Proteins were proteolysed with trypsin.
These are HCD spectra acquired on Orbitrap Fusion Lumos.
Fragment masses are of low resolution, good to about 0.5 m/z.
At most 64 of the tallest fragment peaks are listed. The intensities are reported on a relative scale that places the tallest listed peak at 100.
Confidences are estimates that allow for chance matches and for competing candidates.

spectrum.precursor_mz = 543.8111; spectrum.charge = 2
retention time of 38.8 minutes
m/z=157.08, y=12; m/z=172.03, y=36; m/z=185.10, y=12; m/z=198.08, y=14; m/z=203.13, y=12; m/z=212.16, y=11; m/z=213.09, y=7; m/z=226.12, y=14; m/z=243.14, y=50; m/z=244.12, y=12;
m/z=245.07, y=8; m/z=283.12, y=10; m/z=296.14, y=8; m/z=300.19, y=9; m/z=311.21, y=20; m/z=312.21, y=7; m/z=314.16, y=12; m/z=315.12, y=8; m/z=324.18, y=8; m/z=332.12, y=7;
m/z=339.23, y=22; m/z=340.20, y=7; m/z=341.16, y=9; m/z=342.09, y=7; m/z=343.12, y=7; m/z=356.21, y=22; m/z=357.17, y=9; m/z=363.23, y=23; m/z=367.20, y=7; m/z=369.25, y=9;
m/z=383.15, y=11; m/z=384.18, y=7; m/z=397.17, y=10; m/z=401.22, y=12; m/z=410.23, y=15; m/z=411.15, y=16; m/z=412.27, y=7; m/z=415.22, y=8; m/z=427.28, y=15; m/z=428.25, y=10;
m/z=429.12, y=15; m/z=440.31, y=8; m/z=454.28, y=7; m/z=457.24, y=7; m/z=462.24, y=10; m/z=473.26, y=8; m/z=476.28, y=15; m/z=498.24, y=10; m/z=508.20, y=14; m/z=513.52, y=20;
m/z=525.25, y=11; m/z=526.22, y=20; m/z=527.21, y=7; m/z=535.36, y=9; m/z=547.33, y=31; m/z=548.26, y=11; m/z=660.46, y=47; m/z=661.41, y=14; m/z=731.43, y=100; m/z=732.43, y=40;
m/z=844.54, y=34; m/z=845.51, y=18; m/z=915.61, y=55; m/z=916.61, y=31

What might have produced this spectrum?
(carb)-QALALALSEK, probability 85%

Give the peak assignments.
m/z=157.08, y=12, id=none; m/z=172.03, y=36, id=b1; m/z=185.10, y=12, id=none; m/z=198.08, y=14, id=none; m/z=203.13, y=12, id=none; m/z=212.16, y=11, id=none; m/z=213.09, y=7, id=none; m/z=226.12, y=14, id=b2-NH3; m/z=243.14, y=50, id=b2; m/z=244.12, y=12, id=none;
m/z=245.07, y=8, id=none; m/z=283.12, y=10, id=none; m/z=296.14, y=8, id=none; m/z=300.19, y=9, id=none; m/z=311.21, y=20, id=none; m/z=312.21, y=7, id=none; m/z=314.16, y=12, id=none; m/z=315.12, y=8, id=none; m/z=324.18, y=8, id=none; m/z=332.12, y=7, id=none;
m/z=339.23, y=22, id=b3-NH3; m/z=340.20, y=7, id=none; m/z=341.16, y=9, id=none; m/z=342.09, y=7, id=none; m/z=343.12, y=7, id=none; m/z=356.21, y=22, id=b3; m/z=357.17, y=9, id=none; m/z=363.23, y=23, id=y3; m/z=367.20, y=7, id=none; m/z=369.25, y=9, id=none;
m/z=383.15, y=11, id=none; m/z=384.18, y=7, id=none; m/z=397.17, y=10, id=none; m/z=401.22, y=12, id=none; m/z=410.23, y=15, id=b4-NH3; m/z=411.15, y=16, id=none; m/z=412.27, y=7, id=none; m/z=415.22, y=8, id=none; m/z=427.28, y=15, id=b4; m/z=428.25, y=10, id=none;
m/z=429.12, y=15, id=none; m/z=440.31, y=8, id=none; m/z=454.28, y=7, id=none; m/z=457.24, y=7, id=none; m/z=462.24, y=10, id=none; m/z=473.26, y=8, id=none; m/z=476.28, y=15, id=y4; m/z=498.24, y=10, id=none; m/z=508.20, y=14, id=none; m/z=513.52, y=20, id=none;
m/z=525.25, y=11, id=none; m/z=526.22, y=20, id=none; m/z=527.21, y=7, id=none; m/z=535.36, y=9, id=none; m/z=547.33, y=31, id=y5; m/z=548.26, y=11, id=y5 isotope; m/z=660.46, y=47, id=y6; m/z=661.41, y=14, id=y6 isotope; m/z=731.43, y=100, id=y7; m/z=732.43, y=40, id=y7 isotope;
m/z=844.54, y=34, id=y8; m/z=845.51, y=18, id=y8 isotope; m/z=915.61, y=55, id=y9; m/z=916.61, y=31, id=y9 isotope

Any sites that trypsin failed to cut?
Missed sites: 0.

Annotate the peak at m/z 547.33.
The ion at m/z 547.33 is y5, corresponding to the last 5 residues (ALSEK), charge 1+.

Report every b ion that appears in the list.
b1, b2, b3 and b4.

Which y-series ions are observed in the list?
y3, y4, y5, y6, y7, y8 and y9.